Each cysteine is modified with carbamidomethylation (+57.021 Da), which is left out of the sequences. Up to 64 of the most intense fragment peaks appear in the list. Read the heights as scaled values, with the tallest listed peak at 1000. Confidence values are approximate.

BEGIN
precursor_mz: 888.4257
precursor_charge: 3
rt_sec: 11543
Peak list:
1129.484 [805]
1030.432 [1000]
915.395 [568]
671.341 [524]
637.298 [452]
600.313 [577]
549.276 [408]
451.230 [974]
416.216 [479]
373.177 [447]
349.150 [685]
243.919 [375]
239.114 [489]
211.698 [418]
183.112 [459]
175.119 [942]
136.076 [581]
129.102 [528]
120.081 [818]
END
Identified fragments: 120.081 = immonium F | 136.076 = immonium Y | 175.119 = y1 | 349.150 = internal-YNA | 451.230 = y3 | 549.276 = b5 | 600.313 = internal-PFAGVQ | 637.298 = y5 | 915.395 = y7 | 1030.432 = y8 | 1129.484 = y9
Likeliest peptide: ASIYNAMPFAGVQALVDFMADFER
Confidence in the match: high, 90%
Chemical formula: C121H179N29O35S2 | Monoisotopic mass: 2662.2560 Da | Precursor error: -0.3 ppm | Share of listed intensity explained: 68% | Bond coverage: 7 of 23 | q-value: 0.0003 | From protein: Phosphoserine aminotransferase (serC, B4ET24) | Protein positions: 336-359 | Residues the ladder does not order: A1-N5, A6-L15, F18-M19, A20-D21, F22-E23

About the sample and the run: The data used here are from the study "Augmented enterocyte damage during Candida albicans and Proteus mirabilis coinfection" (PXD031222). The study's record names Candida albicans and Proteus mirabilis HI4320. Recorded for this sample: strain: HI4320; medium: KBM cell culture medium; treatment: none (unconditioned medium); time: 5 h. For digestion, trypsin was used. What were the spectra measured on? Q Exactive HF.